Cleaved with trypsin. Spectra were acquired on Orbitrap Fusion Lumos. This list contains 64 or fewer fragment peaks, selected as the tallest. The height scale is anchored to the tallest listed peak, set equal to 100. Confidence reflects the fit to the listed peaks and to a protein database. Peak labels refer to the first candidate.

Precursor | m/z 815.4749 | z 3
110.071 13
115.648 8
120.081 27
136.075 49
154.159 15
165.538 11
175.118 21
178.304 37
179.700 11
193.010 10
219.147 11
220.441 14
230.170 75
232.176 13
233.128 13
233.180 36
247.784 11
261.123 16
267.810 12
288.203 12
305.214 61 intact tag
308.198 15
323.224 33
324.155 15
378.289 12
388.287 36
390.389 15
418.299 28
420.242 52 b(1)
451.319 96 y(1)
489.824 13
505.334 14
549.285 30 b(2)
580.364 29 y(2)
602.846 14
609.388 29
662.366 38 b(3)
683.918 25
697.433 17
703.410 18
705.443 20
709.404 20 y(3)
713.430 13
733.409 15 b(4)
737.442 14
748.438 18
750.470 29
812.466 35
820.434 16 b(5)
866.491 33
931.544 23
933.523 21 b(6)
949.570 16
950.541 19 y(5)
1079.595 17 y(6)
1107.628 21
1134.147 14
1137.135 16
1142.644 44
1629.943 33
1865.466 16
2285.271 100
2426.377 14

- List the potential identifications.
  1) (tmtpro)-DELASLK(tmtpro)EQLEEK(tmtpro)	0.99

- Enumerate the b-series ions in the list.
  b1, b2, b3, b4, b5 and b6.

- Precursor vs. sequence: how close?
  That is an error of +1.5 ppm, since the calculated m/z is 815.4737.